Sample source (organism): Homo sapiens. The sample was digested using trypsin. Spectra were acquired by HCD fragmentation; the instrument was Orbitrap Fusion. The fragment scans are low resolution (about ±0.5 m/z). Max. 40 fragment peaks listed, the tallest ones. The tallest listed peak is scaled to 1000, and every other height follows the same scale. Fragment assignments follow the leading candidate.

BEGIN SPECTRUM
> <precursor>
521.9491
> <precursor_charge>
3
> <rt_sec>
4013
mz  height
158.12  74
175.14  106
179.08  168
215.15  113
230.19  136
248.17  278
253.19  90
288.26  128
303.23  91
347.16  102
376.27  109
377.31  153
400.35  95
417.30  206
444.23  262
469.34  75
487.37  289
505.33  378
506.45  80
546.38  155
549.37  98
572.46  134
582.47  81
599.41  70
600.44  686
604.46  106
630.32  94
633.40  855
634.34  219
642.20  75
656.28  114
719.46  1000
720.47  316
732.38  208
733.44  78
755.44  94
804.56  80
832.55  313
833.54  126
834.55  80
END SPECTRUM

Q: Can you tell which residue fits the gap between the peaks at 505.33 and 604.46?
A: The spacing of 99.13 matches valine (V), whose residue mass is 99.07.

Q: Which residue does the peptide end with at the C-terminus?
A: Arginine (R).

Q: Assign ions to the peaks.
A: 175.14 y1 +R | 303.23 y3 +AG | 417.30 y4 +N | 546.38 y5 +E | 633.40 y6 +S | 732.38 y7 +V | 377.31 b1 +[+229.1629]-F | 505.33 b2 +Q | 604.46 b3 +V | 719.46 b4 +D | 832.55 b5 +L | 158.12 y1-NH3 | 215.15 y2-NH3 | 487.37 b2-H2O | 804.56 a5 | 506.45 b2 13C | 634.34 y6 13C | 720.47 b4 13C | 733.44 y7 13C | 833.54 b5 13C

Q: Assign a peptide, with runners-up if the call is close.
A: [+229.1629]-FQVDLVSENAGR
Confidence: very strong

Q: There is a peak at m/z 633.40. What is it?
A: The ion at m/z 633.40 is y6, corresponding to the last 6 residues (SENAGR), charge 1+.

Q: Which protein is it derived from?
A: Solute carrier family 12 member 2 (SLC12A2, P55011), residues 81 to 92.

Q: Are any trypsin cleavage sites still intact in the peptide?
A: None present.